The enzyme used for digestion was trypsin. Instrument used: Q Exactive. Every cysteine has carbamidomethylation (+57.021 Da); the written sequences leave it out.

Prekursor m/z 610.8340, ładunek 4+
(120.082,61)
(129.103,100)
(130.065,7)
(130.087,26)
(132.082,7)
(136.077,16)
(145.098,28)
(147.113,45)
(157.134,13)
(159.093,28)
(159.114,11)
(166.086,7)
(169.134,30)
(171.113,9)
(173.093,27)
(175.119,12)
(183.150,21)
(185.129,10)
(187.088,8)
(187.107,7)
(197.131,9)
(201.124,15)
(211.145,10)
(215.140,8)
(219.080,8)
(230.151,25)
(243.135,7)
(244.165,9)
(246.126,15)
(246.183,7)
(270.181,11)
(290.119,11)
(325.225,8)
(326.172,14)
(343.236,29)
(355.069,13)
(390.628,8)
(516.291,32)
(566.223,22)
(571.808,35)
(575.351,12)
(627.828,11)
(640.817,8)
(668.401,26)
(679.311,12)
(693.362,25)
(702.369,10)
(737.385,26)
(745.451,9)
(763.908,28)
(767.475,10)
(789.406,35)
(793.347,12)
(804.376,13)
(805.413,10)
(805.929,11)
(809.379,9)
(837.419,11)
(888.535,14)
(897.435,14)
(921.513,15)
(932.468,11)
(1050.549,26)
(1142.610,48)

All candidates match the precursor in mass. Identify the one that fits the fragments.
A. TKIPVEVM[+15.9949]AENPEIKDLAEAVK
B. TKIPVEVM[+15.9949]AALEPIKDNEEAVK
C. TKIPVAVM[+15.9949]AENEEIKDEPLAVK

Choice B, TKIPVEVM[+15.9949]AALEPIKDNEEAVK. A count of matched b and y ions gives 10 for A, 14 for B and 6 for C.

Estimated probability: 99%
Fragment matches: y1-H2O+ 129.103; y1-NH3+ 130.087; y1+ 147.113; y3++ 159.114; b2+ 230.151; y2+ 246.183; b5++ 270.181; int(M[+15.9949]AA) 290.119; b3-H2O+ 325.225; int(PVE) 326.172; b3+ 343.236; y10++ 571.808; b6+ 668.401; y14++ 763.908; b7+ 767.475; y7+ 804.376; y15++ 837.419; y8+ 932.468; y10+ 1142.610